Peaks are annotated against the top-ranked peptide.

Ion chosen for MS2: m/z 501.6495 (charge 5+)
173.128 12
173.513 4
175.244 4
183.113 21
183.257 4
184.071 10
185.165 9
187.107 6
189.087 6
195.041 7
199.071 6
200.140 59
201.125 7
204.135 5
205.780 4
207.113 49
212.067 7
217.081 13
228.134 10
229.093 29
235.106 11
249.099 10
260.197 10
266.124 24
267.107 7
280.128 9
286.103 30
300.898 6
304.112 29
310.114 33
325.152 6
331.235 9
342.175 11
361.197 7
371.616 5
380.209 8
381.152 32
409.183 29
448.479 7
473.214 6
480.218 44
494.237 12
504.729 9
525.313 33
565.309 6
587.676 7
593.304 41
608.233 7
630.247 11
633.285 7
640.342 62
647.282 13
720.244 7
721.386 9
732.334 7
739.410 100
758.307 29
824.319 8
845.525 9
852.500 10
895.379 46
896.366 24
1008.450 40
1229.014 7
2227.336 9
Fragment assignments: y2 (260.197), y3 (331.235), y4 (525.313), y5 (640.342), y6 (739.410), y7 (852.500), b2 (235.106), b5 (630.247), b6 (758.307), b7 (895.379), b8 (1008.450), b8^2 (504.729), y6-H2O (721.386), y6-H2O^2 (361.197), b11-H2O^2 (647.282), a2 (207.113), int(IS-CO) (173.128), int(IS-H2O) (183.113), int(SE-CO) (189.087), int(SE-H2O) (199.071), int(IN-CO) (200.140), int(IS) (201.125), int(SE) (217.081), int(IN) (228.134), int(NN) (229.093), int(EH-H2O) (249.099), int(QH) (266.124), int(EH) (267.107), int(SES-H2O) (286.103), int(SES) (304.112), int(DH(cam)) (310.114), int(INN) (342.175), int(DH(cam)A) (381.152), int(VDH(cam)) (409.183), int(VDH(cam)A) (480.218), int(DH(cam)AI) (494.237)
Rank 1: AYEHEQHISESINNIVDH(cam)AIK
Estimated confidence: favoured
Runners-up: none close

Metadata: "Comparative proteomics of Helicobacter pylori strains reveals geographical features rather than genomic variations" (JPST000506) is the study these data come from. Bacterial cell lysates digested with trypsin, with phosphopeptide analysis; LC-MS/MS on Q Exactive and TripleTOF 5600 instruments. Conditions of this sample: organism: Helicobacter pylori. The protein sample was treated with trypsin for digestion.